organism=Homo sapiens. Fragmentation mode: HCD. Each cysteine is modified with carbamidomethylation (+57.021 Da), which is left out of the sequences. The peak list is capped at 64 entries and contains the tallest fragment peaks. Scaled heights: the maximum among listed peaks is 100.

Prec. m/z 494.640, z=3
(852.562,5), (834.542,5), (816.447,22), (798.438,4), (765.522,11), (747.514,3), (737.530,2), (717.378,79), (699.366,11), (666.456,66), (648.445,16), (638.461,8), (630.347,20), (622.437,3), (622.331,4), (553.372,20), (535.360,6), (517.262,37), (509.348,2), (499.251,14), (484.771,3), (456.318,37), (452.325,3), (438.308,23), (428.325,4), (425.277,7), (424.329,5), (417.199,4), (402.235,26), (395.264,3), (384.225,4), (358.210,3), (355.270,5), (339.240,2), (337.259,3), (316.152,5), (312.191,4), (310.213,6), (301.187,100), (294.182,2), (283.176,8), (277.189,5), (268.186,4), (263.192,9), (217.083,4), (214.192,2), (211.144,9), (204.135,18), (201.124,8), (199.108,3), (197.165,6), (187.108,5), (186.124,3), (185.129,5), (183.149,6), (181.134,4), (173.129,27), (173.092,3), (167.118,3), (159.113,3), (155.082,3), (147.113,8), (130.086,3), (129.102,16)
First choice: KILTPLVSLDTPGK
Confidence in the match: 0.99
Modifications: none | Explained intensity: 92% | Backbone bonds with an ion: 11 of 13 | Order taken from the database: K1-L3
Peak labels:
(852.562,5) = b8, (834.542,5) = b8-H2O, (816.447,22) = y8, (798.438,4) = y8-H2O, (765.522,11) = b7, (747.514,3) = b7-H2O, (737.530,2) = a7, (717.378,79) = y7, (699.366,11) = y7-H2O, (666.456,66) = b6, (648.445,16) = b6-H2O, (638.461,8) = a6, (630.347,20) = y6, (622.437,3) = ?, (622.331,4) = ?, (553.372,20) = b5, (535.360,6) = b5-H2O, (517.262,37) = y5, (509.348,2) = ?, (499.251,14) = y5-H2O, (484.771,3) = ?, (456.318,37) = b4, (452.325,3) = ?, (438.308,23) = b4-H2O, (428.325,4) = a4, (425.277,7) = internal ILTP, (424.329,5) = ?, (417.199,4) = internal SLDT, (402.235,26) = y4, (395.264,3) = ?, (384.225,4) = y4-H2O, (358.210,3) = ?, (355.270,5) = b3, (339.240,2) = ?, (337.259,3) = b3-H2O, (316.152,5) = internal SLD, (312.191,4) = internal LTP, (310.213,6) = internal PLV, (301.187,100) = y3, (294.182,2) = internal LTP-H2O, (283.176,8) = y3-H2O, (277.189,5) = b5^2, (268.186,4) = b5-H2O^2, (263.192,9) = ?, (217.083,4) = internal DT, (214.192,2) = a2, (211.144,9) = internal PL, (204.135,18) = y2, (201.124,8) = internal SL, (199.108,3) = internal TP, (197.165,6) = ?, (187.108,5) = y2-NH3, (186.124,3) = y2-H2O, (185.129,5) = ?, (183.149,6) = internal PL-CO, (181.134,4) = ?, (173.129,27) = internal SL-CO, (173.092,3) = ?, (167.118,3) = ?, (159.113,3) = ?, (155.082,3) = internal PG, (147.113,8) = y1, (130.086,3) = y1-NH3, (129.102,16) = y1-H2O